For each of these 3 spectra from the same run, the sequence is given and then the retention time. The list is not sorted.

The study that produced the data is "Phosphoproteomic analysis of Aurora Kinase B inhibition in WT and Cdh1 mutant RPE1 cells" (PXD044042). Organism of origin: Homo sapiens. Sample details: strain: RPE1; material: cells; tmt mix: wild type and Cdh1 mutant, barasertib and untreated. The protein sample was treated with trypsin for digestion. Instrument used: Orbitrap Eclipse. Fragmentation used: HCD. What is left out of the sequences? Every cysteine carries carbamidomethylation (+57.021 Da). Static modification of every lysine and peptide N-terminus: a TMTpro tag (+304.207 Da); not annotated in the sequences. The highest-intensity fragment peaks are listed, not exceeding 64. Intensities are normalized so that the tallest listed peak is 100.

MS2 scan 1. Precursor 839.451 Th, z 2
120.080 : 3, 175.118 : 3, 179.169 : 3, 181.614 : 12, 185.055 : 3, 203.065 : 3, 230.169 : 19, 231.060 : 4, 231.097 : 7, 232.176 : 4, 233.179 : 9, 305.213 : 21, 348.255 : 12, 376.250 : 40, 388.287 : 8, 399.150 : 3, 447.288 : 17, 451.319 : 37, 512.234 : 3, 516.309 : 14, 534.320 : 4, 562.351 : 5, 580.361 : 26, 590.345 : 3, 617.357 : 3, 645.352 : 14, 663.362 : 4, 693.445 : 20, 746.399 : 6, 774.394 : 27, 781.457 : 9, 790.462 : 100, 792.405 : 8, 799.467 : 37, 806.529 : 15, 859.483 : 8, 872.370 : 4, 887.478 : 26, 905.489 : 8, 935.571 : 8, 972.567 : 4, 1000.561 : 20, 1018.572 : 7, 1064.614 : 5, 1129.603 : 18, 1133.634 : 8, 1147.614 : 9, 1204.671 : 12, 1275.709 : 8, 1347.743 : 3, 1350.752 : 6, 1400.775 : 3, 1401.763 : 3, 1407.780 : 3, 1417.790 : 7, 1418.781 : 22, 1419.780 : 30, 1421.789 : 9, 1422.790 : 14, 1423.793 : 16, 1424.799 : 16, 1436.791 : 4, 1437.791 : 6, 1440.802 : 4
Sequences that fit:
1) AAS[Phospho]EELLEK (0.99)
Peak annotations: whole tag = 305.213, a1 = 348.255, b1 = 376.250, b2 = 447.288, y1 = 451.319, b3-98 = 516.309, y2-18 = 562.351, y2 = 580.361, b4-98 = 645.352, y3 = 693.445, b5-98 = 774.394, precursor-98^2 = 790.462, y4 = 806.529, b5 = 872.370, b6-98 = 887.478, y5 = 935.571, b7-98 = 1000.561, y6 = 1064.614, b8-98 = 1129.603, y7-98 = 1133.634, y8-98 = 1204.671
Retention time: 45.5 min

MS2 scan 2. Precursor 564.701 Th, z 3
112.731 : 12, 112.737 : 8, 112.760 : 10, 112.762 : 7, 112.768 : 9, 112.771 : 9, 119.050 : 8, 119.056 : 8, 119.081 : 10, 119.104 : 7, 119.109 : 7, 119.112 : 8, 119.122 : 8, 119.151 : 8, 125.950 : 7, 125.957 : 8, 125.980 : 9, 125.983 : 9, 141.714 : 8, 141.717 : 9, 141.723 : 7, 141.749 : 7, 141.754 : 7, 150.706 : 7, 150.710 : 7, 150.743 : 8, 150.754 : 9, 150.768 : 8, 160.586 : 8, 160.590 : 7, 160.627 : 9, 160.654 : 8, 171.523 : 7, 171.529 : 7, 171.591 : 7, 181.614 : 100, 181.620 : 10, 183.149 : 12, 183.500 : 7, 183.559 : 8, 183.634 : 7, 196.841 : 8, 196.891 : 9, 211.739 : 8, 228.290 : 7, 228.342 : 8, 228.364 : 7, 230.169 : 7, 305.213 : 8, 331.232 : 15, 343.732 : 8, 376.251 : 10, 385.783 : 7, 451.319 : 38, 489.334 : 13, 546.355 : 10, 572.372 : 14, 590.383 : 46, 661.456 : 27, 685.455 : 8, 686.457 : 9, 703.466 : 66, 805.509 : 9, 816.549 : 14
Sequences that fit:
1) ALTLIAGSPLK (0.99)
Peak annotations: whole tag = 305.213, y3^2 = 331.232, b1 = 376.251, y1 = 451.319, b2 = 489.334, b3-18 = 572.372, b3 = 590.383, y3 = 661.456, b4-18 = 685.455, b4 = 703.466, y5 = 805.509, b5 = 816.549
Retention time: 88.2 min

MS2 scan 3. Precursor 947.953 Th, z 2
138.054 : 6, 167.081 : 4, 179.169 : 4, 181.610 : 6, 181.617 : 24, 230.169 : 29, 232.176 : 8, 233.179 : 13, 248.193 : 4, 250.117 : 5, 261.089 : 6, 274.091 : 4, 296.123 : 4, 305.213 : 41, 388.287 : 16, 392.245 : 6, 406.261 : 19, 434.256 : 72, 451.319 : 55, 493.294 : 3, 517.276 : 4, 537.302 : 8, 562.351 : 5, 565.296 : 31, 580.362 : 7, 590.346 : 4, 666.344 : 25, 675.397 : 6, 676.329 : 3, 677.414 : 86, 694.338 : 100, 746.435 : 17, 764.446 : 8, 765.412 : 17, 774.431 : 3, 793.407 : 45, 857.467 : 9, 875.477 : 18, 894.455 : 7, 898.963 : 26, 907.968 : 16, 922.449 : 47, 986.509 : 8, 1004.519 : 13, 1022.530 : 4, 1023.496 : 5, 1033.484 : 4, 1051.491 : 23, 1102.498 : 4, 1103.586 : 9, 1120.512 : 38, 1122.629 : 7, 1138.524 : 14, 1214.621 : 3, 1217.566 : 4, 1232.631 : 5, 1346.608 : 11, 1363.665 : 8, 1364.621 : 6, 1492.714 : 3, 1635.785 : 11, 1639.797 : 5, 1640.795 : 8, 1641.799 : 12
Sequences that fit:
1) EMEVEES[Phospho]PEK (0.99)
Peak annotations: ME internal = 261.089, whole tag = 305.213, a1 = 406.261, b1 = 434.256, y1 = 451.319, a2 = 537.302, y2-18 = 562.351, b2 = 565.296, y2 = 580.362, a3 = 666.344, b3-18 = 676.329, y3 = 677.414, b3 = 694.338, y4-98 = 746.435, a4 = 765.412, b4 = 793.407, y5-98 = 875.477, a5 = 894.455, precursor-98^2 = 898.963, b5 = 922.449, y6-98 = 1004.519, a6 = 1023.496, b6-18 = 1033.484, b6 = 1051.491, y6 = 1102.498, y7-98 = 1103.586, b7-98 = 1120.512, b8-98 = 1217.566, y8-98 = 1232.631, b9-98 = 1346.608, y9-98 = 1363.665
Retention time: 29.4 min